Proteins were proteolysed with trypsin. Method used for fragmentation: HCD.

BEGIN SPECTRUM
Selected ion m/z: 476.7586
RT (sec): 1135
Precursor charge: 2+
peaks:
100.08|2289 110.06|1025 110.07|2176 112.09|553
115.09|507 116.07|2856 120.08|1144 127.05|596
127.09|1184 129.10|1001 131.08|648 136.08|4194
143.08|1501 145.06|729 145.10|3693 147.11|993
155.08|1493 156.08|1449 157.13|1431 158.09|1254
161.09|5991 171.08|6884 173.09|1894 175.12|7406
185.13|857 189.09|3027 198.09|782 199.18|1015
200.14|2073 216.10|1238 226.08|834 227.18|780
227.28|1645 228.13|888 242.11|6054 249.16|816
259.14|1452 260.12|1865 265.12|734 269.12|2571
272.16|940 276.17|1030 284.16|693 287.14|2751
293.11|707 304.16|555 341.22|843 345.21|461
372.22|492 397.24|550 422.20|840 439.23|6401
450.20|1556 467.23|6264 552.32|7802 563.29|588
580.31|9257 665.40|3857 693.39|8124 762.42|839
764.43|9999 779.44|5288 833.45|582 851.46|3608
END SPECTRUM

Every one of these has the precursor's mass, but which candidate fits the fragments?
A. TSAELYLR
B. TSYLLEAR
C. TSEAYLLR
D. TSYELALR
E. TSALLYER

The peptide is TSALLYER (E). Number of matched b and y ions: 6 for A, 4 for B, 4 for C, 4 for D and 9 for E.

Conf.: almost certain
Ions assigned: immonium R-NH3 (112.09) | immonium Y (136.08) | int. AL-CO (157.13) | y1-NH3 (158.09) | a2 (161.09) | b2-H2O (171.08) | y1 (175.12) | int. AL (185.13) | b2 (189.09) | int. LL-CO (199.18) | int. LL (227.18) | b3-H2O (242.11) | b3 (260.12) | int. YE-CO (265.12) | int. SAL (272.16) | y2-NH3 (287.14) | int. YE (293.11) | y2 (304.16) | y3-NH3 (450.20) | y3 (467.23) | y4-NH3 (563.29) | y4 (580.31) | y5 (693.39) | y6 (764.43) | y7-H2O (833.45) | y7 (851.46)